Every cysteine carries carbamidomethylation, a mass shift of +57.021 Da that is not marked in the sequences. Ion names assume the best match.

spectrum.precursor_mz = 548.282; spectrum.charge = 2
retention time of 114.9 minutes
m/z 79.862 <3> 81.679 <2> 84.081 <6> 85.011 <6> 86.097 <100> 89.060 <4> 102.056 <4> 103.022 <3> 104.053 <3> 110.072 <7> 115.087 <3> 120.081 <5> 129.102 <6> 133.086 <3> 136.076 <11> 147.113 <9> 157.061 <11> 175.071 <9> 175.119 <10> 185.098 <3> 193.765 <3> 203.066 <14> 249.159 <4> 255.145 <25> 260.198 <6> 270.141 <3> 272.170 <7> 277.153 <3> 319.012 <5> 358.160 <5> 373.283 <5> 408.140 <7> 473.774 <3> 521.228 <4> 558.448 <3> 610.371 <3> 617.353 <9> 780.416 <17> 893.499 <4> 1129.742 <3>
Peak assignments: 147.113 is y1+, 260.198 is y2+, 373.283 is y3+, 617.353 is y5+, 780.416 is y6+, 893.499 is y7+, 203.066 is b2+, 129.102 is y1-H2O+, 175.071 is a2+, 358.160 is internal-DEL, 408.140 is internal-YDE, 521.228 is internal-IYDE, 84.081 is imm K-NH3, 86.097 is imm L/I, 102.056 is imm E, 136.076 is imm Y
First choice: SDIYDELLK [99%]
Mods: none
Molecular formula: C49H78N10O18
Explained intensity: 64%
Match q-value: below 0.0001
Protein: Uncharacterized protein (LtaPh_0805500, A0A640KEM1)
Location: 101-109
Protein's organism: Leishmania tarentolae
Neutral mass: 1094.549 Da

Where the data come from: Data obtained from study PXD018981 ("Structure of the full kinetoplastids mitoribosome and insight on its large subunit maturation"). The study covers Leishmania tarentolae and Trypanosoma cruzi cruzi. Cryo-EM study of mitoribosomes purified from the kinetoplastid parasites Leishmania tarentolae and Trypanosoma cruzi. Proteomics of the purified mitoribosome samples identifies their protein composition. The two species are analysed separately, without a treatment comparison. Enzymatic digestion was performed using trypsin. Instrument: Q Exactive.